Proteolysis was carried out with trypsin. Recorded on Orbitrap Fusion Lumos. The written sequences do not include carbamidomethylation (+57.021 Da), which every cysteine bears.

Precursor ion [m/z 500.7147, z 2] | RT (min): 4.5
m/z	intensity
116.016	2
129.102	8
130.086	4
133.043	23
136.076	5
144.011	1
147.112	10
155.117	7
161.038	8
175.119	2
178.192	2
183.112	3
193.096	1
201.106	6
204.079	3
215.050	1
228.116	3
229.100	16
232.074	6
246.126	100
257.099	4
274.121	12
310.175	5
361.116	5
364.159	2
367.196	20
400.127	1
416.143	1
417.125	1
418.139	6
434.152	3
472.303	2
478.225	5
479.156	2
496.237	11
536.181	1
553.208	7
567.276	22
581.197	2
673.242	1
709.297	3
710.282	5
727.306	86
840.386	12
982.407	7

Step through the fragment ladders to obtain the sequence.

With m/z 500.7147 and charge 2+, the precursor has a neutral mass of 999.415 Da.

The y ladder begins at 19.018 (water plus a proton) and is read from the C-terminus:
y1 147.112: +128.094 = K
y2 310.175: +163.063 = Y
y3 367.196: +57.021 = G
y4 496.237: +129.041 = E
y5 567.276: +71.039 = A
y6 727.306: +160.030 = C(+57.02)
y7 840.386: +113.080 = L/I
The whole peptide (MH+) lies 160.04 above the last y ion, matching C(+57.02)

The b ladder begins at 1.007 (a proton) and is read from the N-terminus:
b2 274.121: +273.114 = possibly C(+57.02) + L/I, or S + W
b3 434.152: +160.031 = C(+57.02)

The matching sequence is CICAEGYK, which has a calculated mass of 999.415 Da. These steps cannot tell L from I.

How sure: near certain
Fragment matches:
147.112  y1
310.175  y2
367.196  y3
496.237  y4
567.276  y5
727.306  y6
364.159  y6^2
840.386  y7
274.121  b2
434.152  b3
129.102  y1-H2O
130.086  y1-NH3
478.225  y4-H2O
709.297  y6-H2O
710.282  y6-NH3
416.143  b3-H2O
673.242  b6-H2O
133.043  a1
246.126  a2
204.079  internal CA-CO
232.074  internal CA
361.116  internal CAE
418.139  internal CAEG
136.076  Y immonium